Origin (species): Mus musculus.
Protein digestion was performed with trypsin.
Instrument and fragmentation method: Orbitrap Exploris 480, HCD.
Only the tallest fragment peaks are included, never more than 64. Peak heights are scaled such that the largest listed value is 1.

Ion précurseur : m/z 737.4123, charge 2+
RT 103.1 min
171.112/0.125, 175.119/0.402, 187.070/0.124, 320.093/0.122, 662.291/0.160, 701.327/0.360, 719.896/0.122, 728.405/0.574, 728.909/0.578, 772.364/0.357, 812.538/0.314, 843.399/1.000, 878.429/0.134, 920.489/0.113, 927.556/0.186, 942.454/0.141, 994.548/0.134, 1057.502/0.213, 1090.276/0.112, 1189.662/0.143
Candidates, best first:
#1 QRFDDNLAILLR (confidence 90%)
Formula: C65H108N20O19 | Monoisotopic mass: 1472.8100 Da | Precursor error: +0.1 ppm | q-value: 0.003 | Source protein: Three-prime repair exonuclease 1 (Trex1, Q91XB0) | Protein's organism: Mus musculus | Measured neutral mass: 1472.810 Da | Stretches of unproven order: Q1-R2, F3-D4, N6-L11
Peak assignments:
| m/z | ion |
|---|---|
| 175.119 | y1+ |
| 662.291 | b5+ |
| 728.405 | prec-H2O++ |
| 728.909 | prec-H2O++ iso1 |
| 812.538 | y7+ |
| 927.556 | y8+ |
| 942.454 | b8-H2O+ |
| 1189.662 | y10+ |